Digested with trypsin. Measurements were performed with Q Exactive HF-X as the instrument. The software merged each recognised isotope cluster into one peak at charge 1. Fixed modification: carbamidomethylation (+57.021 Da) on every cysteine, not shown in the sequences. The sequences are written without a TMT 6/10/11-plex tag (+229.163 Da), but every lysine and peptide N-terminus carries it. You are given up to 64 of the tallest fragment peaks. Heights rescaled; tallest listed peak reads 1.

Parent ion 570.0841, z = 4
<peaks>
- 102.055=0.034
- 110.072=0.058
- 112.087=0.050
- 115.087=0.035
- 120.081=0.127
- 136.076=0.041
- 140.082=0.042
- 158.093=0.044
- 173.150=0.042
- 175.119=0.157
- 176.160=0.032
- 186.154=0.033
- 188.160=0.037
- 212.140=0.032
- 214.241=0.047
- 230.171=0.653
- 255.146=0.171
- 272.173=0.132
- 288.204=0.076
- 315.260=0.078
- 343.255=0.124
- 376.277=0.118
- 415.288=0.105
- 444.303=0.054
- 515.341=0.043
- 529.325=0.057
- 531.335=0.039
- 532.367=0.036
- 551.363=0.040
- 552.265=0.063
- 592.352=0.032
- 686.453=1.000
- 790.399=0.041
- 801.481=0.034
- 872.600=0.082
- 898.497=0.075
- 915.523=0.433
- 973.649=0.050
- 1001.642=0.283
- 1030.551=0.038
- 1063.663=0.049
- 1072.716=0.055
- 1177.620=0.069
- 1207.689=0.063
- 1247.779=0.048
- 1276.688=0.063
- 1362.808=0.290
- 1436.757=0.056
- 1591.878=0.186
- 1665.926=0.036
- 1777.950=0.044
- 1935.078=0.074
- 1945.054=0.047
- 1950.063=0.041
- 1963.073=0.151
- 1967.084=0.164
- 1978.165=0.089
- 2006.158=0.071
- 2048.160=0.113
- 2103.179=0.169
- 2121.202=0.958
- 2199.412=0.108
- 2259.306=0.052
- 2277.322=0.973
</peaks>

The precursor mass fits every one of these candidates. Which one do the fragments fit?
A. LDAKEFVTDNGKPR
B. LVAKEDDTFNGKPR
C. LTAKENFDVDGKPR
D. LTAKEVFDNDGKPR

Answer: D, LTAKEVFDNDGKPR. For the b and y ions, the match counts are 11 for A, 8 for B, 14 for C and 18 for D.

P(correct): 0.99
Matched peaks: 686.453 (y4); 2277.322 (p); 230.171 (cleaved tag); 915.523 (y6); 1362.808 (b8); 1001.642 (b5); 1591.878 (b10); 255.146 (y2-NH3); 175.119 (y1); 272.173 (y2); 120.081 (imm. F); 343.255 (b1); 415.288 (int. GK); 1978.165 (a12); 872.600 (b4); 315.260 (a1); 898.497 (y6-NH3); 1935.078 (y13); 2006.158 (b12); 1177.620 (y8); 1276.688 (y9); 444.303 (b2); 973.649 (a5); 112.087 (imm. R-NH3); 1247.779 (b7); 158.093 (y1-NH3); 515.341 (b3); 1030.551 (y7); 102.055 (imm. E); 801.481 (y5)